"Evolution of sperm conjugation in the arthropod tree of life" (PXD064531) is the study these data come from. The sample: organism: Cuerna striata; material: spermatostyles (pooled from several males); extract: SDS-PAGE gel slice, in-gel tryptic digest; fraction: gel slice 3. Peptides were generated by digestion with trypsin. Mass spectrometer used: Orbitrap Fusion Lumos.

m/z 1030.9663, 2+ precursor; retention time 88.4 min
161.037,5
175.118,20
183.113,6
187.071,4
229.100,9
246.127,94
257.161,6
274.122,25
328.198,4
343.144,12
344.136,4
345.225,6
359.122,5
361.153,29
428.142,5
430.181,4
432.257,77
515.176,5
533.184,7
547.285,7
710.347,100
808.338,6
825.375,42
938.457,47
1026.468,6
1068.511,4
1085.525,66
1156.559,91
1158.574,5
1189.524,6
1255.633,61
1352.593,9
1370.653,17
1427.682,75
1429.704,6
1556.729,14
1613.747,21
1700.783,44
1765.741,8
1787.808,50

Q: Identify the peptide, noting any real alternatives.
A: C(+57.02)LSSGEGDVAFLDYDSAVR, probability 0.99

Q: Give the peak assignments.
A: 175.118 (y1), 187.071 (internal-GE), 246.127 (a2), 257.161 (y2-17), 274.122 (b2), 328.198 (y3-17), 343.144 (b3-18), 345.225 (y3), 359.122 (internal-GEGD), 361.153 (b3), 430.181 (b4-18), 432.257 (y4), 547.285 (y5), 710.347 (y6), 825.375 (y7), 938.457 (y8), 1068.511 (y9-17), 1085.525 (y9), 1156.559 (y10), 1255.633 (y11), 1370.653 (y12), 1427.682 (y13), 1556.729 (y14), 1613.747 (y15), 1700.783 (y16), 1787.808 (y17)

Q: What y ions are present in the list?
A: y1, y3, y4, y5, y6, y7, y8, y9, y10, y11, y12, y13, y14, y15, y16 and y17.